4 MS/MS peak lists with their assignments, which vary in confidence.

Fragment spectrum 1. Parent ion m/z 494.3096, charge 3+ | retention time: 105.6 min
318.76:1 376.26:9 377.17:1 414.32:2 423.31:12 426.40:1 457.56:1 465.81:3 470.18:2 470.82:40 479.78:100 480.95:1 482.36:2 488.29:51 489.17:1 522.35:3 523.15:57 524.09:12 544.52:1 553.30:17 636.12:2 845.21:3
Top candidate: (tmt)-K(tmt)NSGLM(ox)K(tmt) (speculative, 30%) / (tmt)-STLVNTLFK(tmt) (speculative, 30%)
Different peptides fit this precursor.
Measured neutral mass: 1479.907 Da
Interpreted peaks for the first candidate: y1 (376.26) | y1 iso1 (377.17) | b4++ (423.31) | b5-H2O++ (470.82) | b5++ (479.78) | precursor-H2O+++ (488.29) | y2 (523.15) | y2 iso1 (524.09) | b6++ (553.30) | b4 (845.21)

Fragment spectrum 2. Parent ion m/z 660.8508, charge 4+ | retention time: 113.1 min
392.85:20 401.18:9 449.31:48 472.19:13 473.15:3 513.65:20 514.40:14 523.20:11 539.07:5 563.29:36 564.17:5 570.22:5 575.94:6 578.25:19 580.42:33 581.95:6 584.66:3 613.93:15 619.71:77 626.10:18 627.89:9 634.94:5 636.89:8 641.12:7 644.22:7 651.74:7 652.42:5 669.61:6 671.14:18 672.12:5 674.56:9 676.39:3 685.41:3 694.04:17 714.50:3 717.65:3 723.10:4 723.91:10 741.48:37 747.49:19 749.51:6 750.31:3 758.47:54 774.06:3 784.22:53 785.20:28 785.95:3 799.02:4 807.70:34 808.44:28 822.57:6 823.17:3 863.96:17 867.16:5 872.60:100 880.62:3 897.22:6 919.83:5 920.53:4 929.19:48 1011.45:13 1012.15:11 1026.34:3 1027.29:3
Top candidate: (tmt)-TPWGIIEVENLNHC(cam)EFALLR (firm, 99%)
Bonds covered: 11 of 19; Taxon: Mus musculus; Measured neutral mass: 2639.374 Da
Interpreted peaks: y3 (401.18) | b6++ (449.31) | y4 (472.19) | y4 iso1 (473.15) | y8++ (523.20) | b8++ (563.29) | y9++ (580.42) | y15+++ (619.71) | y10-H2O++ or b9++ (627.89) | b4 (671.14) | b4 iso1 (672.12) | y11++ (694.04) | b11++ (741.48) | y12++ (758.47) | b5 (784.22) | b5 iso1 (785.20) | y13++ (807.70) | y14++ (872.60) | b6 (897.22) | y15++ (929.19) | b15++ (1011.45) | b7 (1026.34)

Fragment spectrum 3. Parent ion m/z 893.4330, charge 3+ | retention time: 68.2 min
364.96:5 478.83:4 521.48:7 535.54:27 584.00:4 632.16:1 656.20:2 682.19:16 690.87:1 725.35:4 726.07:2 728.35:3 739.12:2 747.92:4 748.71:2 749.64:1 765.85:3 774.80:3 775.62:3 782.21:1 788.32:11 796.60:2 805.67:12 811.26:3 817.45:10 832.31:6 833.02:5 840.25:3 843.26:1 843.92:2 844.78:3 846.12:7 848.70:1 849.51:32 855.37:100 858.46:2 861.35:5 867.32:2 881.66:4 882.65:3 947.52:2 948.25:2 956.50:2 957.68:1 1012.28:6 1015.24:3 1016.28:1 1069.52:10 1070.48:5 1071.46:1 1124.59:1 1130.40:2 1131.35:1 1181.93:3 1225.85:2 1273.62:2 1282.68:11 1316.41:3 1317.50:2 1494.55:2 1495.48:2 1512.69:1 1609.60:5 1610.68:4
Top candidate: (tmt)-RLNDNGGLPPVSVDTEESHDSNP (firm, 99%)
Bonds covered: 12 of 22; Taxon: Mus musculus; Measured neutral mass: 2677.277 Da
Interpreted peaks: b4++ (364.96) | b7++ (478.83) | b8++ (535.54) | b9++ (584.00) | b11++ (682.19) | b12++ (725.35) | b4 (728.35) | y14-H2O++ (747.92) | b13++ (774.80) | b20+++ (788.32) | y15++ (805.67) | b21+++ (817.45) | b14++ (832.31) | b22-H2O+++ or b22-NH3+++ (849.51) | b22+++ (855.37) | b17++ (1012.28) | y9 (1015.24) | y9 iso1 (1016.28) | b8 (1069.52) | b8 iso1 (1070.48) | b20++ (1181.93) | y12 (1316.41) | y12 iso1 (1317.50) | y14 (1512.69) | y15 (1609.60) | y15 iso1 (1610.68)

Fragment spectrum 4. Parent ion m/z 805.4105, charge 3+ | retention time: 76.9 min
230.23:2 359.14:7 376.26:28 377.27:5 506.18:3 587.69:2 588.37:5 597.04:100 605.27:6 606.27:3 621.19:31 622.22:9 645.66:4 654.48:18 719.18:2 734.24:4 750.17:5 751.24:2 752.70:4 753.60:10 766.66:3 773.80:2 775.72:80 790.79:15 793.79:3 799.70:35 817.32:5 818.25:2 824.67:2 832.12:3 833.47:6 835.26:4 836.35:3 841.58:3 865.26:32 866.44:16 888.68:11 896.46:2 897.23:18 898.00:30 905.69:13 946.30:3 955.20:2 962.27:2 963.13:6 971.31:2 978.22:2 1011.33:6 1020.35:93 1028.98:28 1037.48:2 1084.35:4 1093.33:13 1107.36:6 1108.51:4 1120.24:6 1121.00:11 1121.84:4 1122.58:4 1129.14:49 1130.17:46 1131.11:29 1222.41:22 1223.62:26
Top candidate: (tmt)-EFDEDLEDK(tmt)TENDK(tmt) (firm, 99%)
Bonds covered: 12 of 13; Taxon: Mus musculus; Measured neutral mass: 2413.210 Da
Interpreted peaks: y1 (376.26) | y1 iso1 (377.27) | b2 (506.18) | y6++ (597.04) | y3 (605.27) | y3 iso1 (606.27) | b3 (621.19) | b3 iso1 (622.22) | y7++ (654.48) | y4 (734.24) | b4 (750.17) | b4 iso1 (751.24) | y9++ (775.72) | b9++ (790.79) | precursor-H2O+++ (799.70) | y5-H2O (817.32) | y5-H2O iso1 (818.25) | y5 (835.26) | y5 iso1 (836.35) | b5 (865.26) | b5 iso1 (866.44) | y11-H2O++ or y11-NH3++ (888.68) | y11++ (897.23) | b11++ (905.69) | b12++ (962.27) | b13++ (1020.35) | y13++ (1028.98) | b7 (1107.36) | b7 iso1 (1108.51) | b8 (1222.41)

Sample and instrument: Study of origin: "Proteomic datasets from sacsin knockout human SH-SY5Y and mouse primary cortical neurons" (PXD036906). Source species: Mus musculus. Cleavage enzyme: trypsin. The fragments were produced by CID. The fragment scans are low resolution (about ±0.5 m/z).